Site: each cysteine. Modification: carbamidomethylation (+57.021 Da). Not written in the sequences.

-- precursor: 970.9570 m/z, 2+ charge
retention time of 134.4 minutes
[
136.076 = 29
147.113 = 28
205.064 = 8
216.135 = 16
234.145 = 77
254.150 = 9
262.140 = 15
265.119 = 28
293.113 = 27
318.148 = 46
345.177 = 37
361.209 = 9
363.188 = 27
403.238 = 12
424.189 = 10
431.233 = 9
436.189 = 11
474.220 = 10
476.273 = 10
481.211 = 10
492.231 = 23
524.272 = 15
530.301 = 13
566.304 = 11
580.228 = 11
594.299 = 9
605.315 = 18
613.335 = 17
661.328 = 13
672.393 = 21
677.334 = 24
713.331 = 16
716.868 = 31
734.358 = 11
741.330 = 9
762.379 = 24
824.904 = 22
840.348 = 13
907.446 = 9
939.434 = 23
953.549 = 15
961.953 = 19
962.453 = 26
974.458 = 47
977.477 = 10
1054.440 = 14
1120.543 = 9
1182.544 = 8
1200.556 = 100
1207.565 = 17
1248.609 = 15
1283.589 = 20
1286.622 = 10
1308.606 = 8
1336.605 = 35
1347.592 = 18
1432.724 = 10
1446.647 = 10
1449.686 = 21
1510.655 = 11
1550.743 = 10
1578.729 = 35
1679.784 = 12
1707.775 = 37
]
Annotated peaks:
- 147.113: y1+
- 234.145: y2+
- 363.188: y3+
- 492.231: y4+
- 605.315: y5+
- 734.358: y6+
- 1120.543: y9+
- 1248.609: y10+
- 1432.724: y12+
- 716.868: y12++
- 824.904: y14++
- 293.113: b2+
- 580.228: b5+
- 977.477: b8+
- 1207.565: b10+
- 1336.605: b11+
- 1449.686: b12+
- 1578.729: b13+
- 1707.775: b14+
- 216.135: y2-H2O+
- 345.177: y3-H2O+
- 474.220: y4-H2O+
- 265.119: a2+
- 1308.606: a11+
- 1550.743: a13+
- 1679.784: a14+
- 961.953: prec-H2O++
- 962.453: prec-NH3++
- 136.076: Imm-Y
Ranked matches: {"YETDAIQRTEELEESK": "99%"}
PTMs: none
Chemical formula: C81H129N21O34
Precursor mass error: -0.8 ppm
Backbone bonds with an ion: 12 of 15
Neutral mass: 1939.899 Da
Order not shown by the fragments: Y1-E2, T3-D4, T9-E10
Probably mixed in: LGM[Oxidation]LYM[Oxidation]PEPDTHYVDK (2+, m/z 970.94): y2+ 262.140, b3+ 318.148, y3+ 361.209, b4+ 431.233, y4+ 524.272, b5+ 594.299, y5+ 661.328, b6+ 741.330, y6+ 762.379, y8+ 974.458, y10+ 1200.556, y11+ 1347.592, y12+ 1510.655

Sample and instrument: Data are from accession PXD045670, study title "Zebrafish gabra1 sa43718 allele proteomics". Organism of origin: Danio rerio. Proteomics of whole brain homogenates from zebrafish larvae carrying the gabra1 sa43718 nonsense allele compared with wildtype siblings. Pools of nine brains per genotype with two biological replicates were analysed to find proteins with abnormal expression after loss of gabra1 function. The sample: material: whole brain homogenate. The digest was prepared with trypsin. What were the spectra measured on? Q Exactive.